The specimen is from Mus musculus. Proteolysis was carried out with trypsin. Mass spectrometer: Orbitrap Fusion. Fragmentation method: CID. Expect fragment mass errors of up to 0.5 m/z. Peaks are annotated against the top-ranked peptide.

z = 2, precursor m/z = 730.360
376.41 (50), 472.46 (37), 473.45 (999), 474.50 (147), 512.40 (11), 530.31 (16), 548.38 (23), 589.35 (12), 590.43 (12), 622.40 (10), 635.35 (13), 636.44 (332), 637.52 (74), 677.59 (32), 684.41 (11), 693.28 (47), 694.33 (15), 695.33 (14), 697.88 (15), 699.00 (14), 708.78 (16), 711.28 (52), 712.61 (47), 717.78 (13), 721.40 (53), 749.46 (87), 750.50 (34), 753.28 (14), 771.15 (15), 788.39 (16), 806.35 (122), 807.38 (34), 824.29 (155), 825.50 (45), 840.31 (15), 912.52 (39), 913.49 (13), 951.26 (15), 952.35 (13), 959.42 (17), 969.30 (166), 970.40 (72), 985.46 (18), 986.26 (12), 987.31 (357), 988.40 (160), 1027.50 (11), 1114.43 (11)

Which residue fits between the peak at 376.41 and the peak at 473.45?
The step is 97.04; proline (P) has residue mass 97.05 and matches it.

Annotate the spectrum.
376.41 y1 +K[+229.1629]; 473.45 y2 +P; 636.44 y3 +Y; 749.46 y4 +L; 912.52 y5 +Y; 548.38 b5; 711.28 b6 +Y; 824.29 b7 +L; 987.31 b8 +Y; 693.28 b6-H2O; 806.35 b7-H2O; 969.30 b8-H2O; 721.40 parent-H2O 2+; 474.50 y2 M+1; 637.52 y3 M+1; 694.33 b6-H2O M+1; 750.50 y4 M+1; 807.38 b7-H2O M+1; 913.49 y5 M+1; 970.40 b8-H2O M+1; 988.40 b8 M+1

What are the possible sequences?
ESESDYLYPK[+229.1629] [99%]